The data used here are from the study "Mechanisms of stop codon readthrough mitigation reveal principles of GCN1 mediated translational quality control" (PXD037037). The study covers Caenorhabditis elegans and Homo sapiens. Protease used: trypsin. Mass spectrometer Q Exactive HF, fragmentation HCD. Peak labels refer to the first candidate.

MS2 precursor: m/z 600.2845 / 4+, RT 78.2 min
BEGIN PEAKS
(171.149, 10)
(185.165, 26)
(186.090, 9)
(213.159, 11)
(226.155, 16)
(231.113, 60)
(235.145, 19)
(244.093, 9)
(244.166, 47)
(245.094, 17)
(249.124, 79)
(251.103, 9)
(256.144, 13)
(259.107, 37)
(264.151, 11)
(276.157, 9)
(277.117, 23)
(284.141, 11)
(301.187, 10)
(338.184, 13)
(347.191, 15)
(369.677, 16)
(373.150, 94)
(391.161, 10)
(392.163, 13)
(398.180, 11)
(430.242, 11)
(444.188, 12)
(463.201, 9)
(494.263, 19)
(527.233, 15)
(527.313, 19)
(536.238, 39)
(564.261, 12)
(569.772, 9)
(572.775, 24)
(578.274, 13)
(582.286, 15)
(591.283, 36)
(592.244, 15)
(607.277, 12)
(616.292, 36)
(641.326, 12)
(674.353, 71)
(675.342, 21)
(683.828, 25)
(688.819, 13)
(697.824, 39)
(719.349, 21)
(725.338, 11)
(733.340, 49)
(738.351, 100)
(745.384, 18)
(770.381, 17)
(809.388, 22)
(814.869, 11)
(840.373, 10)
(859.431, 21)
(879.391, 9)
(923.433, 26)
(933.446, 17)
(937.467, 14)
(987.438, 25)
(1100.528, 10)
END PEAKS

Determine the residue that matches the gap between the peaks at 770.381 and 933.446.
Peak-to-peak difference 163.065; matches tyrosine (Y), residue mass 163.063.

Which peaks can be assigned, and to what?
mz,ion
244.17,y2+ +PK
430.24,y3+ +W
264.15,y4++ +P
770.38,y6+ +EN
933.45,y7+ +Y
226.16,b2+ +KP
572.78,b10++
616.29,b11++ +S
697.82,b12++ +Y
733.34,b13++ +A
814.87,b14++ +Y
879.39,b15++ +E
564.26,b10-NH3++
607.28,b11-H2O++
688.82,b12-H2O++
398.18,NPW internal

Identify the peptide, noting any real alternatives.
{"KPDNYRPGTDSYAYENPWPK": "99%"}
Further peaks fit a co-eluting peptide: EFNAPM[Oxidation]FAEK, charge 2, m/z 600.28; its peaks: y2+ 276.16, b2+ 277.12, y3+ 347.19, b3+ 391.16, y4+ 494.26, y6+ 738.35, y7+ 809.39, y8+ 923.43